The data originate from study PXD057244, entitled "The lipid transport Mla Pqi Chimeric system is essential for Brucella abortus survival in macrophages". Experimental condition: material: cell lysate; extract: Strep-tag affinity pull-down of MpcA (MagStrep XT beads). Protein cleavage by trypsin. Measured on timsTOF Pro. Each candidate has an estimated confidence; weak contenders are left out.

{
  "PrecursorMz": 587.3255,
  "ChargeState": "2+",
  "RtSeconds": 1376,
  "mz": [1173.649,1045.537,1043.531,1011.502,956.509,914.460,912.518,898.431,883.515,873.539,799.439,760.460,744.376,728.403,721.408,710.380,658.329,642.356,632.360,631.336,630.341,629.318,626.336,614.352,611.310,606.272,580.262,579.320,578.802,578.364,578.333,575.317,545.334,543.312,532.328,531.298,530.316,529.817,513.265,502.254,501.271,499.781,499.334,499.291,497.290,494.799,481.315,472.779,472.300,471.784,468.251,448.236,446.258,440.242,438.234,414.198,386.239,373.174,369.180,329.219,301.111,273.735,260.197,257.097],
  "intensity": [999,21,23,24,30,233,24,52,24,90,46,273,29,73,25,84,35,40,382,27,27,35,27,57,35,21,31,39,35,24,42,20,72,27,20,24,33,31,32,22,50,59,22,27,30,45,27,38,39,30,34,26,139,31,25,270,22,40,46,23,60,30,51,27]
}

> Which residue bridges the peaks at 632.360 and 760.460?
The two peaks differ by 128.100; this matches lysine (K), residue mass 128.095.

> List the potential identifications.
{"DANIKSVADLK": "firm"}

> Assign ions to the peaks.
260.197 y2
301.111 b3
329.219 int IKS
373.174 int SVAD
386.239 int KSVA
414.198 b4
446.258 y4
529.817 y10++
530.316 y10++ iso1
545.334 y5
578.333 prec-H2O++
611.310 b6-H2O
614.352 y6-H2O
629.318 b6
632.360 y6
710.380 b7-H2O
728.403 b7
760.460 y7
799.439 b8
873.539 y8
914.460 b9
1173.649 prec

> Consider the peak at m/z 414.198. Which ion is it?
mz=414.198; ion=b4; description=the first 4 residues (DANI), charge 1+

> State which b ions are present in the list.
b3, b4, b6, b7, b8 and b9.

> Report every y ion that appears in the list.
y2, y4, y5, y6, y7, y8 and y10.